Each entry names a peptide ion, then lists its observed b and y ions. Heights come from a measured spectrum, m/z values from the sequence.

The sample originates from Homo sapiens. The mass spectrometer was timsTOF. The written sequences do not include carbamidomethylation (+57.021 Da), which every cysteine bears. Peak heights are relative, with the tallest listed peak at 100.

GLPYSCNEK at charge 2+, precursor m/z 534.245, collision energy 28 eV
  390.198	100 y3+
  550.229	54 y4+
  637.261	44 y5+
  800.324	55 y6+
  897.377	63 y7+

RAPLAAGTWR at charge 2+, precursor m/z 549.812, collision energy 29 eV
  519.267	81 y4+
  580.357	69 b6+
  637.378	44 b7+
  661.342	35 y6+
  738.426	83 b8+
  774.426	56 y7+
  871.478	21 y8+
  924.505	100 b9+
  942.516	66 y9+

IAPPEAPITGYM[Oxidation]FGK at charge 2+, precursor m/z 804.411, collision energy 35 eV
  282.181	57 b3+
  351.203	67 y3+
  498.238	96 y4+
  579.314	100 b6+
  661.301	73 y5+
  718.323	63 y6+
  1029.507	25 y9+
  1100.545	84 y10+
  1229.587	39 y11+
  1326.640	66 y12+
  1423.693	74 y13+

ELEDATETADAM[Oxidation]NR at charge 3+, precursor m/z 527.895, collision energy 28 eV
  243.134	55 b2+
  372.177	58 b3+
  436.197	51 y3+
  487.203	46 b4+
  507.234	83 y4+
  558.241	46 b5+
  622.261	57 y5+
  659.288	55 b6+
  693.298	100 y6+
  788.331	60 b7+
  794.346	88 y7+
  923.389	53 y8+

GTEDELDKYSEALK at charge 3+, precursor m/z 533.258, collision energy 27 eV
  331.234	46 y3+
  460.277	54 y4+
  477.251	83 y8++
  533.793	67 y9++
  547.309	45 y5+
  598.314	71 y10++
  655.827	99 y11++
  710.372	78 y6+
  720.349	100 y12++
  760.300	28 b7+
  838.467	87 y7+
  953.494	84 y8+
  1066.578	25 y9+
  1195.620	31 y10+

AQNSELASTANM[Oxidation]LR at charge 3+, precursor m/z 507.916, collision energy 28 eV
  435.238	38 y3+
  530.221	52 b5+
  549.281	80 y4+
  620.318	62 y5+
  643.305	35 b6+
  714.342	25 b7+
  721.366	58 y6+
  801.374	53 b8+
  808.398	40 y7+
  879.435	100 y8+
  902.421	14 b9+
  992.519	26 y9+
  1087.501	41 b11+
  1121.562	28 y10+

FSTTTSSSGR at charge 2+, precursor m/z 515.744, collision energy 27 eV
  406.204	40 y4+
  493.237	100 y5+
  594.284	68 y6+
  695.332	70 y7+
  796.380	73 y8+
  883.412	63 y9+